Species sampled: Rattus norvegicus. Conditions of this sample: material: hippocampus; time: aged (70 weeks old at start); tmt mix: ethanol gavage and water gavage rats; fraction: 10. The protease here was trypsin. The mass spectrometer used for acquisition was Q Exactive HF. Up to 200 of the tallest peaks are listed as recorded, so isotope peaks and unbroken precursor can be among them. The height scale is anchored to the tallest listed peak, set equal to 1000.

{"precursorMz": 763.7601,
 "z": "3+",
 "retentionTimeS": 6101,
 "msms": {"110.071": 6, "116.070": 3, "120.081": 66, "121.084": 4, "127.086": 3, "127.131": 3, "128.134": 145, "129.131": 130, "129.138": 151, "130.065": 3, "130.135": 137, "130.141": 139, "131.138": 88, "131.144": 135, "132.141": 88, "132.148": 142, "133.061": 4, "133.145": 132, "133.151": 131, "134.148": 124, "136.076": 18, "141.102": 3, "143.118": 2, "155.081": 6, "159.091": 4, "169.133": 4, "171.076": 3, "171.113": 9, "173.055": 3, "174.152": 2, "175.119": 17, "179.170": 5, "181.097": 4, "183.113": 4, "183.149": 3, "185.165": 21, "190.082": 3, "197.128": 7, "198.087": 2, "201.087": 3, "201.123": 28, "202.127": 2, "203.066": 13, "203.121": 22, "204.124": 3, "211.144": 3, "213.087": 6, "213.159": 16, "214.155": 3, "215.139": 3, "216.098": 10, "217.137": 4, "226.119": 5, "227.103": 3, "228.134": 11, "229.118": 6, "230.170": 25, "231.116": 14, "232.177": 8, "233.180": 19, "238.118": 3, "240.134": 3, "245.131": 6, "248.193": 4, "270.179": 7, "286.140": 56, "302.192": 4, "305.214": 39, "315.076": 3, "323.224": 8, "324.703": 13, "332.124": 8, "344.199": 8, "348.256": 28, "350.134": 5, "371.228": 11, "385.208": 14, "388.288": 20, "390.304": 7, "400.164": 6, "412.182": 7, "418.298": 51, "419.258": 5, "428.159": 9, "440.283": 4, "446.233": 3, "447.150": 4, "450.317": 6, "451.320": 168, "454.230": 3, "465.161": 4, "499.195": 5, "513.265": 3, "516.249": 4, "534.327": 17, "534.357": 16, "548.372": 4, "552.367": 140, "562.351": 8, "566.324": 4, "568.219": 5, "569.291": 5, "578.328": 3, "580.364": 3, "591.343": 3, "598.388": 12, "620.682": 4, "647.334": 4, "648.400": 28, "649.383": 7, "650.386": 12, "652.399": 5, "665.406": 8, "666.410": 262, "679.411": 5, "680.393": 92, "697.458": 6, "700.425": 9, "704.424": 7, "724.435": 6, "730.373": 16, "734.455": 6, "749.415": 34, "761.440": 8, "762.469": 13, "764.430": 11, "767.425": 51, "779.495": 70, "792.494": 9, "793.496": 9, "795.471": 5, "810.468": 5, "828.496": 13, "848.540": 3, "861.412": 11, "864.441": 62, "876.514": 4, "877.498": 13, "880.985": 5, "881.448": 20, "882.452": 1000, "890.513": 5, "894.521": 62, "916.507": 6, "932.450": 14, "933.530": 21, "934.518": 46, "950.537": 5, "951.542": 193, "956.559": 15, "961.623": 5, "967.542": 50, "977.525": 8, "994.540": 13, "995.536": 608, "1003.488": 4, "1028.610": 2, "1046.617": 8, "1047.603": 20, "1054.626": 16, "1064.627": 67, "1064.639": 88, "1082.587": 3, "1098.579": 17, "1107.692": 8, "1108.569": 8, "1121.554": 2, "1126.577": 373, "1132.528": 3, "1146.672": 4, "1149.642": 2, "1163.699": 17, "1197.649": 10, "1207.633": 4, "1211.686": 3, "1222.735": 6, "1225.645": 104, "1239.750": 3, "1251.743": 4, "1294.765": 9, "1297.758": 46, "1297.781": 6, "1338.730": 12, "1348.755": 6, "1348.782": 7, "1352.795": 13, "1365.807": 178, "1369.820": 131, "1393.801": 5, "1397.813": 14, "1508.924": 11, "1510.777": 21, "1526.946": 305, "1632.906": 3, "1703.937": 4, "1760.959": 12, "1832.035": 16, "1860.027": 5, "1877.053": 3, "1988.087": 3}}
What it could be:
  (tmtpro)-IDFSDIMVLGDINTK(tmtpro) 99%
Chemical formula: C90[13C]14H171N19[15N]4O31S
Calculated mass: 2288.2583 Da
Share of listed intensity explained: 78%
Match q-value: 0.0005
Observed mass: 2288.258 Da
Order not shown by the fragments: D2-F3
Fragment matches: 120.081 is imm(F), 121.084 is imm(F) iso1, 127.131 is reporter ion, 128.134 is reporter ion, 129.131 is reporter ion, 129.138 is reporter ion, 130.135 is reporter ion, 130.141 is reporter ion, 131.138 is reporter ion, 131.144 is reporter ion, 132.141 is reporter ion, 132.148 is reporter ion, 133.145 is reporter ion, 133.151 is reporter ion, 134.148 is reporter ion, 143.118 is int LG-CO, 171.113 is int LG, 173.055 is int GD, 185.165 is int VL-CO, 198.087 is int NT-H2O, 201.123 is int DI-CO, 202.127 is int DI-CO iso1, 203.066 is int SD, 203.121 is int MV-CO, 204.124 is int MV-CO iso1, 213.159 is int VL, 216.098 is int NT, 217.137 is int IM-CO, 228.134 is int IN, 229.118 is int DI, 231.116 is int MV, 245.131 is int IM, 270.179 is int VLG, 286.140 is int LGD, 305.214 is intact tag, 324.703 is y3-H2O++, 332.124 is int DFS-H2O, 344.199 is int IMV, 350.134 is int DFS, 385.208 is int VLGD, 390.304 is a1+, 418.298 is b1+, 451.320 is y1+, 465.161 is int DFSD, 534.357 is y2-H2O+, 552.367 is y2+, 648.400 is y3-H2O+, 649.383 is y3-NH3+, 652.399 is a3+, 666.410 is y3+, 680.393 is b3+, 749.415 is b4-H2O+, 767.425 is b4+, 779.495 is y4+, 864.441 is b5-H2O+, 876.514 is y5-H2O+, 877.498 is y5-NH3+, 882.452 is b5+, 894.521 is y5+, 933.530 is y6-H2O+, 934.518 is y6-NH3+, 951.542 is y6+, 967.542 is a6+, 977.525 is b6-H2O+, 995.536 is b6+, 1046.617 is y7-H2O+, 1047.603 is y7-NH3+, 1064.627 is y7+, 1098.579 is a7+, 1108.569 is b7-H2O+, 1126.577 is b7+, 1146.672 is y8-NH3+, 1163.699 is y8+, 1197.649 is a8+, 1207.633 is b8-H2O+, 1225.645 is b8+, 1338.730 is b9+, 1510.777 is b11+